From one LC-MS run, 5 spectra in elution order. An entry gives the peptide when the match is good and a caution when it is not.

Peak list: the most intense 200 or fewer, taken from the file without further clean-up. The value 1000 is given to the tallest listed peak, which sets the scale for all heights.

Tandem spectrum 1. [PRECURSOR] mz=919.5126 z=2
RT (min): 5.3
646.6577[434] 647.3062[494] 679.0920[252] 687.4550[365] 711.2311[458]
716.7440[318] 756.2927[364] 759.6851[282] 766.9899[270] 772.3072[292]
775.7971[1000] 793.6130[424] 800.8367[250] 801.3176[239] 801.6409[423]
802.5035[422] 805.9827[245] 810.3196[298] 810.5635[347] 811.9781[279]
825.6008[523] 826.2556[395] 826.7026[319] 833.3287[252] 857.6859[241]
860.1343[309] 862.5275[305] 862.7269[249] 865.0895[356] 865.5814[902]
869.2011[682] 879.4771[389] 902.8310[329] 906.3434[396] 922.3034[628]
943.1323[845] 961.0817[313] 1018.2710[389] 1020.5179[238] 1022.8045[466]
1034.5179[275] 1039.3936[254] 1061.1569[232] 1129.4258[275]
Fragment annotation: nothing assigned
Best candidate: no reliable match

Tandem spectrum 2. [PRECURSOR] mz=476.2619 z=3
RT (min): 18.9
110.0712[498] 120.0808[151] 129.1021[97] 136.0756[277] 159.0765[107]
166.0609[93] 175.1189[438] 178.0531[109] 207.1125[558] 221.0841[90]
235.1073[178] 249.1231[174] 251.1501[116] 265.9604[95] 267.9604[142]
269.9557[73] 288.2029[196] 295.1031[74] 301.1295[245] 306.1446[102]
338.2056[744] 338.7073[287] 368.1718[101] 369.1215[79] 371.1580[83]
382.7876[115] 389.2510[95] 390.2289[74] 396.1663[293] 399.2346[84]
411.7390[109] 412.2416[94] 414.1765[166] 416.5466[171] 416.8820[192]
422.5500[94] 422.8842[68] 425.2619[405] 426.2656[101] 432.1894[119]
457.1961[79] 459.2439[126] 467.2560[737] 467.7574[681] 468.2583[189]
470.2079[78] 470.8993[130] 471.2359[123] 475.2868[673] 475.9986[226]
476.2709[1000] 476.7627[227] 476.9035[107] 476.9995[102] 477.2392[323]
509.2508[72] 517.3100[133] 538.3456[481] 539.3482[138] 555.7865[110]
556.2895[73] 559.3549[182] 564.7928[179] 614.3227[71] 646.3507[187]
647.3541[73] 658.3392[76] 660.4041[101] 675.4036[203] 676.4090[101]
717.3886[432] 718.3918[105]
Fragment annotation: nothing assigned
Best candidate: none found
Several fragments fit a peptide of similar m/z: SFAEQLTR, 2+, precursor 476.25. Ions: y1 at 175.1189, b2 at 235.1073, b3 at 306.1446, y3 at 389.2510, y4 at 517.3100, y5 at 646.3507, y6 at 717.3886

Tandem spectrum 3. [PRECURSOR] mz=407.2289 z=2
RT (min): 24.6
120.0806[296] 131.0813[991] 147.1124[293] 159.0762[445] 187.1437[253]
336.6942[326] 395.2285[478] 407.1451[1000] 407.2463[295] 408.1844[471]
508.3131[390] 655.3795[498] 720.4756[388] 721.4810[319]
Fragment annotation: y1 at 147.1124, y3 at 395.2285, y4 at 508.3131, y5 at 655.3795, b2 at 159.0762, a2 at 131.0813, imm(F) at 120.0806
Best candidate: ASFITFK - high
Modified residues: none
Theoretical neutral mass: 812.4432 Da
Precursor error: +0.0 ppm
Stretches of unproven order: A1-S2, T5-F6

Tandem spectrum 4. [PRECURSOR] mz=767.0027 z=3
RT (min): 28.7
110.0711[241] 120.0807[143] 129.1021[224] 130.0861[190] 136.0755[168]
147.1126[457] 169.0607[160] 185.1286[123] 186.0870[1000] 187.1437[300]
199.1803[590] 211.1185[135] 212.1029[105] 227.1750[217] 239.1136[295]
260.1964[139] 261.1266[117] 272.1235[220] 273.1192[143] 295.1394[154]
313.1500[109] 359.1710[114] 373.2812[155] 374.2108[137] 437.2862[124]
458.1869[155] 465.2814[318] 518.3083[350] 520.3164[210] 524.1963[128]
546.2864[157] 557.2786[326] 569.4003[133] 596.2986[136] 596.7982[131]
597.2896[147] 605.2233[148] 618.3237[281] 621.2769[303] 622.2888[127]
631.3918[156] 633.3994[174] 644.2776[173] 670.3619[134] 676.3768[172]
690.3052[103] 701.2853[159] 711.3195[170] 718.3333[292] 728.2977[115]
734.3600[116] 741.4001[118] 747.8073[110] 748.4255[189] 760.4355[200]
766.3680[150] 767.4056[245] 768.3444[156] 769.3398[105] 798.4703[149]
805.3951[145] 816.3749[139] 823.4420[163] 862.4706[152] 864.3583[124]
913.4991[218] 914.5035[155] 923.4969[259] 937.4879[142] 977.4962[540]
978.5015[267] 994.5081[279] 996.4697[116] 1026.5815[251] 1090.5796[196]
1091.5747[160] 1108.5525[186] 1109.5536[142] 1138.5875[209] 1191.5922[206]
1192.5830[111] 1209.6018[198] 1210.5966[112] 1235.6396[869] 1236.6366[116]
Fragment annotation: nothing assigned
Best candidate: unidentified
Several fragments fit a peptide of similar m/z: IITHPNFNGNTLDNDIM[Oxidation]LIK, 3+, precursor 767.06. Ions: y1 at 147.1126, b2 at 227.1750, y2 at 260.1964, y3 at 373.2812, b4 at 465.2814, y4 at 520.3164, y5 at 633.3994, b6 at 676.3768, y6 at 748.4255, b7 at 823.4420, y7 at 862.4706, b8 at 937.4879, y8 at 977.4962, b9 at 994.5081, y9 at 1090.5796, b10 at 1108.5525, b11 at 1209.6018

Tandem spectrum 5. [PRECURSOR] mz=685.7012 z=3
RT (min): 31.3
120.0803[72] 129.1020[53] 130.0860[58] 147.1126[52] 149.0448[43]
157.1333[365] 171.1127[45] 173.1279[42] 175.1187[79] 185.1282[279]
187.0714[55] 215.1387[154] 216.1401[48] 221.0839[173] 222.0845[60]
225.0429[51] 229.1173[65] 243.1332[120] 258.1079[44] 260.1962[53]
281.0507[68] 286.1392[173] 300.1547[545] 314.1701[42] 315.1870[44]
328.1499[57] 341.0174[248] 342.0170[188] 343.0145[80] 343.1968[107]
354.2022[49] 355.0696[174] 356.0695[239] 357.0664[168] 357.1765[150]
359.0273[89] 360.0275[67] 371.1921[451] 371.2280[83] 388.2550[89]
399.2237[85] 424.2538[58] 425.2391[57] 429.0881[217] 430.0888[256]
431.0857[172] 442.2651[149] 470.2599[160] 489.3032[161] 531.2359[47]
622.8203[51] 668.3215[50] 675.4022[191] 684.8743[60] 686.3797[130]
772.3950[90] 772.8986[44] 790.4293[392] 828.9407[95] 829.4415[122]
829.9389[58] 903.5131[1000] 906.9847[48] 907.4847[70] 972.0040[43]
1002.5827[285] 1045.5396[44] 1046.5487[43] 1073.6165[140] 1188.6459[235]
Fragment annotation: y1 at 175.1187, y8 at 1045.5396, y10(2+) at 622.8203, y13(2+) at 772.3950, y14(2+) at 828.9407, y16(2+) at 906.9847, b2 at 243.1332, b3 at 300.1547, b4 at 399.2237, a2 at 215.1387, a4 at 371.2280, a2 isotope at 216.1401, y13(2+) isotope at 772.8986, y14(2+) isotope at 829.4415, y14(2+) 2nd isotope at 829.9389, y16(2+) isotope at 907.4847, y8 isotope at 1046.5487
Best candidate: LEGVLAEVAQHYQDTLIR - high
Modified residues: none
Theoretical neutral mass: 2054.0797 Da
Precursor error: +1.0 ppm
Stretches of unproven order: L1-E2, A6-V8, A9-Q10, H11-I17

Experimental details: Metaproteomic analysis of biological traces recovered from historical garments to identify proteins from humans, microbes and other organisms. Thirteen textile samples were analysed. Sample details: material: biological traces on historical clothing; extract: SDS-PAGE single band, trypsin digest. Proteins were proteolysed with trypsin. What were the spectra measured on? Orbitrap Astral.